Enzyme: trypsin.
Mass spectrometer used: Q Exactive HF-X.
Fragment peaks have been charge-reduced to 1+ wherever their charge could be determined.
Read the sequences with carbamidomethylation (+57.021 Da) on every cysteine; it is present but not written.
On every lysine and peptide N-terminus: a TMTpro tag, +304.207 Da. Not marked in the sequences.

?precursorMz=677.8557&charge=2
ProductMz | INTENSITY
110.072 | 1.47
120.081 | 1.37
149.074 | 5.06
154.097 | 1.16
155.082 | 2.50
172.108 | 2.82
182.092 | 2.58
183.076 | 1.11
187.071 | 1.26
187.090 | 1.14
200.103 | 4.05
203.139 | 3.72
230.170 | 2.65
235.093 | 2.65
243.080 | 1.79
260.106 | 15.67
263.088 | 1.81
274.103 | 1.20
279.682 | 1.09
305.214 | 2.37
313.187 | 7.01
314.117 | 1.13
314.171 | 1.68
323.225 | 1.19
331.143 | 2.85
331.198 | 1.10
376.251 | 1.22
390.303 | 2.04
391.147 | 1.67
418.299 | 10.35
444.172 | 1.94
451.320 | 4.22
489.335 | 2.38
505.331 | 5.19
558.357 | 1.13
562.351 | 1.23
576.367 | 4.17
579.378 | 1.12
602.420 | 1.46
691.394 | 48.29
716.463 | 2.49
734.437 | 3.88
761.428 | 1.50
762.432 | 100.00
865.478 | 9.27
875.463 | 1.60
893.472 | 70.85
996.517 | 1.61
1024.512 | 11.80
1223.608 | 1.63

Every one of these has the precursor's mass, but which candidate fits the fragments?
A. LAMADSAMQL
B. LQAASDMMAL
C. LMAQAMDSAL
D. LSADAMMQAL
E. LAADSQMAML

D fits best. Matched fragment ions of the b and y series: 5 for A, 3 for B, 3 for C, 10 for D and 4 for E.

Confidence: confident
Fragment matches: 172.108 is internal-QA-CO | 187.071 is internal-AD | 200.103 is internal-QA | 203.139 is y2 | 235.093 is internal-MM-CO | 260.106 is internal-MQ | 263.088 is internal-MM | 274.103 is internal-SAD | 305.214 is intact tag | 313.187 is y3-H2O | 314.171 is y3-NH3 | 331.143 is internal-MQA | 331.198 is y3 | 390.303 is a1 | 391.147 is internal-MMQ | 418.299 is b1 | 505.331 is b2 | 558.357 is b3-H2O | 576.367 is b3 | 691.394 is b4 | 734.437 is a5 | 762.432 is b5 | 865.478 is a6 | 875.463 is b6-H2O | 893.472 is b6 | 996.517 is a7 | 1024.512 is b7 | 1223.608 is b9